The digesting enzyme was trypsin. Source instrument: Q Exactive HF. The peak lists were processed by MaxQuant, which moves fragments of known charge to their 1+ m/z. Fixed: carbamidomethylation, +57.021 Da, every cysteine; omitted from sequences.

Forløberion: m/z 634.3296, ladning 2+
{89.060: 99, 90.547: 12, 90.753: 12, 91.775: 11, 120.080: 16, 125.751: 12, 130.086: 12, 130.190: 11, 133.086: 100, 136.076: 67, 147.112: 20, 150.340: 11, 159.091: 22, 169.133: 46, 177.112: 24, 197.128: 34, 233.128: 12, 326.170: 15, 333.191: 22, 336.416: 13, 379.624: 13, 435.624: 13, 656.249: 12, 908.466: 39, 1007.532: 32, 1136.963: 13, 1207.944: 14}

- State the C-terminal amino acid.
  It is lysine (K).

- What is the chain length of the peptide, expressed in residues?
  A total of 9 residues.

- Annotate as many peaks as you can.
  120.080: Imm-F
130.086: y1-NH3
136.076: Imm-Y
147.112: y1
159.091: Imm-W
233.128: a2
326.170: internal PVE
333.191: y2
908.466: y6
1007.532: y7

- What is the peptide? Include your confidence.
  1. YPVELFWWK, probability 99%

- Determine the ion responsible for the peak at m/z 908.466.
  The signal at m/z 908.466 is annotated y6: the last 6 residues (ELFWWK), charge 1+.